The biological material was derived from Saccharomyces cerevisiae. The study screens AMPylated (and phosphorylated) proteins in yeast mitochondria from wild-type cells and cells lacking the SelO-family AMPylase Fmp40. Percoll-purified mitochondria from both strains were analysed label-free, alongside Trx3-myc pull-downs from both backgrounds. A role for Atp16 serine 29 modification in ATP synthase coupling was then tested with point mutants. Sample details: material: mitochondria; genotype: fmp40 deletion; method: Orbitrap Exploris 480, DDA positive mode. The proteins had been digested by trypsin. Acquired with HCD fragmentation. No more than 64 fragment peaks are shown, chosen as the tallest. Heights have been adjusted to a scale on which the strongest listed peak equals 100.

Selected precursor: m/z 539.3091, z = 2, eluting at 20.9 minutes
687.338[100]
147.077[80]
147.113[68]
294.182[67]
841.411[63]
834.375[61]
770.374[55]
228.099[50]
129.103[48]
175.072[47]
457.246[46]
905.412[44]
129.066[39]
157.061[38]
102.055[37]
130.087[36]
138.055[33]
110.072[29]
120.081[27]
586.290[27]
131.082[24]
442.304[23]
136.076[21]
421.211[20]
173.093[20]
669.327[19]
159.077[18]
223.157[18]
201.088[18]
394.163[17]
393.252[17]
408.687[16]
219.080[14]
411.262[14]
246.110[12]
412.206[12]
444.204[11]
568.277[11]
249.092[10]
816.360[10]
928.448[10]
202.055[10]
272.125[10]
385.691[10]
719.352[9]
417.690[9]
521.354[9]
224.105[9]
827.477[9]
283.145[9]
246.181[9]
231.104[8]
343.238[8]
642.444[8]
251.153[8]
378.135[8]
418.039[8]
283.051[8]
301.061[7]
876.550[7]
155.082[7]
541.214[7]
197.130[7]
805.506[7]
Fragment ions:
y(1) +K 147.113
y(7) 827.477
b(2) +HI 251.153
b(6) 719.352
y(1)-H2O 129.103
y(1)-NH3 130.087
b(8)-H2O 2+ 457.246
a(2) 223.157
Imm-E 102.055
Imm-H 110.072
Proposed peptides:
- HINPQEVLK | 90%
Modifications: none | Chemical formula: C48H80N14O14 | Theoretical neutral mass: 1076.5978 Da | Precursor error: +5.4 ppm | Bond coverage: 3 of 8 | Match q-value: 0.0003 | Protein match: N-acyl-phosphatidylethanolamine-hydrolyzing phospholipase D, mitochondrial (FMP30, Q02883) | Location: 403-411 | Precursor neutral mass: 1076.604 Da | Order not shown by the fragments: H1-I2, N3-E6, V7-L8